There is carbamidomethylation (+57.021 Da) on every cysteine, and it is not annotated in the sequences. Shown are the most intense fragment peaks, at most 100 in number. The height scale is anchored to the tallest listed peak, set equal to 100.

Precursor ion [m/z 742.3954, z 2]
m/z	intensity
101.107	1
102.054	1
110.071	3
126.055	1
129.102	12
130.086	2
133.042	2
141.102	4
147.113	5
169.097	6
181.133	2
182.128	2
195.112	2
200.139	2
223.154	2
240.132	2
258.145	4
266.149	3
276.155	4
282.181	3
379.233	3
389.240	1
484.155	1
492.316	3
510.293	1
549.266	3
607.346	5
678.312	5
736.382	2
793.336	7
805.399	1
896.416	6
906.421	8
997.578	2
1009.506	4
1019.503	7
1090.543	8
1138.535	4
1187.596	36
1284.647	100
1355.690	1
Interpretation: KAPPALIDECIEK 0.99
Formula: C65H110N16O21S; Monoisotopic mass: 1482.7752 Da; Error: +0.7 ppm; Residues the ladder does not order: none
Peak identities: 101.107 -> a1; 102.054 -> Imm-E; 129.102 -> y1-H2O; 130.086 -> y1-NH3; 133.042 -> Imm-C(cam); 141.102 -> int AP-CO; 147.113 -> y1; 169.097 -> int AP; 182.128 -> b2-H2O; 195.112 -> int PP; 200.139 -> b2; 258.145 -> y2-H2O; 266.149 -> int APP; 276.155 -> y2; 282.181 -> int PAL; 379.233 -> int PPAL; 389.240 -> y3; 492.316 -> int PPALI; 510.293 -> int PALID; 549.266 -> y4; 607.346 -> int PPALID; 678.312 -> y5; 793.336 -> y6; 906.421 -> y7; 1019.503 -> y8; 1090.543 -> y9; 1187.596 -> y10; 1284.647 -> y11; 1355.690 -> y12

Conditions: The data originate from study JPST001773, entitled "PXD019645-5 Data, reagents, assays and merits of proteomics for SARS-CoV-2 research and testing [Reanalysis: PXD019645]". Enzyme used for proteolysis: trypsin. These spectra were measured on Orbitrap Fusion Lumos.